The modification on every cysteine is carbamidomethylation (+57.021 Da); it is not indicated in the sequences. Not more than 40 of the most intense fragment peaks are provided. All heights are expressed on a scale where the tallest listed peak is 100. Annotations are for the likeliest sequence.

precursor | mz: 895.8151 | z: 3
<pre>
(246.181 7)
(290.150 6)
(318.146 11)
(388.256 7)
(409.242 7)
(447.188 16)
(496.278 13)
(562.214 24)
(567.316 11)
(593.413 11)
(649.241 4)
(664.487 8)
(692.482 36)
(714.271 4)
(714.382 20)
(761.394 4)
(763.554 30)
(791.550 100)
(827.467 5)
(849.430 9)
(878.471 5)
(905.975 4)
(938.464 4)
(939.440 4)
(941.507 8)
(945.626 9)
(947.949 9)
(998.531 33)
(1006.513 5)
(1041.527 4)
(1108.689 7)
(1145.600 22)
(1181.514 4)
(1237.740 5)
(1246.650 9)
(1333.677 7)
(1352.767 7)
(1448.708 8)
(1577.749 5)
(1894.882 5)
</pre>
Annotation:
ion	m/z
y2	246.181
y3	409.242
y4	496.278
y5	567.316
y6	714.382
y7	827.467
y8	941.507
y9	998.531
y10	1145.600
y11	1246.650
y12	1333.677
y13	1448.708
y14	1577.749
y17	1894.882
y17++	947.949
b5	593.413
b6	692.482
b7	791.550
b9	945.626
b10	1108.689
b11	1237.740
b12	1352.767
y17-NH3++	939.440
a6	664.487
a7	763.554
int PGY	318.146
int PGYE	447.188
int PGYED	562.214
First choice: LRLPIVVPGYEDSTFGNIFASYVK
P(correct): 0.99
Mods: none; Molecular formula: C127H193N29O35; Precursor mass error: +0.8 ppm; Matched intensity: 88%; Bond coverage: 17 of 23; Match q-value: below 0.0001; Protein: Deoxyhypusine synthase family protein (MXAN_1678, Q1DBP3); Location: 180-203; Organism: Myxococcus xanthus; Residues the ladder does not order: L1-I5, P8-G9, V23-K24

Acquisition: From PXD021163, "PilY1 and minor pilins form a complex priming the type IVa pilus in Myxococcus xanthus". The sample analysed here came from Myxococcus xanthus DK 1622. Conditions of this sample: strain: DK1622 derivative. The proteins underwent trypsin digestion. Instrument for these spectra: Q Exactive.